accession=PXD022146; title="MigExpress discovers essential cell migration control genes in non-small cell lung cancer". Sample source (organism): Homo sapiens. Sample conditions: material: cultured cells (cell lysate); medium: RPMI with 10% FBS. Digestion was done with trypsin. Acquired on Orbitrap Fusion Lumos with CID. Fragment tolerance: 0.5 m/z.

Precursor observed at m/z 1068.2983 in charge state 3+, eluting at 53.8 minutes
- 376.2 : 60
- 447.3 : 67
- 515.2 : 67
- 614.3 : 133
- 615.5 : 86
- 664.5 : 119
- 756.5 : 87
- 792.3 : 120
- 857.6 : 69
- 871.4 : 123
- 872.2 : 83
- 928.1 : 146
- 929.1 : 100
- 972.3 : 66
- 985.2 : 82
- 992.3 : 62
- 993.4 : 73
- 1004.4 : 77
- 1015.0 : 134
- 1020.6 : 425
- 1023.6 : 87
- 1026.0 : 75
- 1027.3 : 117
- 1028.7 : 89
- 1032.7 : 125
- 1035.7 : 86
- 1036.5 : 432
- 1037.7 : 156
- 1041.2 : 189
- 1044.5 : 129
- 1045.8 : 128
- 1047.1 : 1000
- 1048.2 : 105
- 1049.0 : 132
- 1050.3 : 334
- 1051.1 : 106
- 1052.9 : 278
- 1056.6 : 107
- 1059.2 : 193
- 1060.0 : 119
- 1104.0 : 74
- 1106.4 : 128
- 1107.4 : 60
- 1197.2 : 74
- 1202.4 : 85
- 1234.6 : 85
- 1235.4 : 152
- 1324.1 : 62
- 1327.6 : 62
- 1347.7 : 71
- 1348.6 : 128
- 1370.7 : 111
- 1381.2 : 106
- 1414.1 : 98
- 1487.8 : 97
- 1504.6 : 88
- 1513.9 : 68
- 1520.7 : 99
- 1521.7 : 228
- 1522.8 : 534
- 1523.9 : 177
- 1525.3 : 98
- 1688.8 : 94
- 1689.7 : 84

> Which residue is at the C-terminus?
Lysine [K].

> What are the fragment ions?
376.2 y1, 792.3 y5, 992.3 y7, 1235.4 y9, 1348.6 y10, 1324.1 y21²⁺, 1381.2 y22²⁺, 756.5 b5, 857.6 b6, 1327.6 b8, 664.5 b8²⁺, 871.4 b13²⁺, 928.1 b14²⁺, 1049.0 b16²⁺, 1106.4 b17²⁺, 1370.7 b22²⁺, 1414.1 b23²⁺, 1197.2 b19-H2O²⁺

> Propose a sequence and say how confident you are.
(tmt)-NVIAETIK(tmt)GQTGAILQDTVESLSK(tmt) (confidence 90%)

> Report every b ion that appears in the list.
b5, b6, b8, b13, b14, b16, b17, b22 and b23.